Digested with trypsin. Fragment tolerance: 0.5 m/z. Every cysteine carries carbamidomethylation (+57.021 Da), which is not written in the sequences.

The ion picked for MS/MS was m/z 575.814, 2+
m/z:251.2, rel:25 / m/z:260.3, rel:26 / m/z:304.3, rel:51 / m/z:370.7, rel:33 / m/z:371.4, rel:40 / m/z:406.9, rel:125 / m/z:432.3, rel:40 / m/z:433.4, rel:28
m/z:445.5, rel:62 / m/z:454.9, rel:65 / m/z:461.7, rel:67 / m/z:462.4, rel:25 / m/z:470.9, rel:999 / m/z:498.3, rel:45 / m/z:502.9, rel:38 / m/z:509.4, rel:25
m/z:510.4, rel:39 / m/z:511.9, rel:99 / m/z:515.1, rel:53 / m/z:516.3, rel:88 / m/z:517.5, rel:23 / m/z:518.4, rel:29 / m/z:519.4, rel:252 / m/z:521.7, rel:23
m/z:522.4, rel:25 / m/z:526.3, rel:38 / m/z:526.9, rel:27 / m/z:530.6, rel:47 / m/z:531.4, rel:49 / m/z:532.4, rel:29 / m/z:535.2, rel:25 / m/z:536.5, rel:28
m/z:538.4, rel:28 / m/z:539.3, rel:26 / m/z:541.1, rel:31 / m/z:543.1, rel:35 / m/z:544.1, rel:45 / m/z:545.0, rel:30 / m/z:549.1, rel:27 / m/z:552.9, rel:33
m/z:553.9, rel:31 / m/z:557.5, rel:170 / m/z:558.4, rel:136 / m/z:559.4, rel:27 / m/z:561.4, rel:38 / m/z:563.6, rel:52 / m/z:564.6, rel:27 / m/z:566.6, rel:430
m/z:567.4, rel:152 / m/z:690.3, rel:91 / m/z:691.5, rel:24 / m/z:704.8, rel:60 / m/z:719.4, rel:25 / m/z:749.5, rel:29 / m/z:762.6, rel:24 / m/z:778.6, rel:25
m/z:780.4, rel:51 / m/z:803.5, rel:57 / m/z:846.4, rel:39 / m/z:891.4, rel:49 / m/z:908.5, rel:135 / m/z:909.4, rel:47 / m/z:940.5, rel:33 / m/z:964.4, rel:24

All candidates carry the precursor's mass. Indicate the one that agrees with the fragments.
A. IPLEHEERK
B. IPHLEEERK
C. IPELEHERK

B. Looking at matched b and y ions, we get 7 for A, 10 for B and 6 for C.

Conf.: 0.99
What each peak is: 432.3 is y3 +ERK, 561.4 is y4 +E, 690.3 is y5 +E, 803.5 is y6 +L, 940.5 is y7 +H, 470.9 is y7++, 519.4 is y8++ +P, 719.4 is b6, 566.6 is prec-H2O++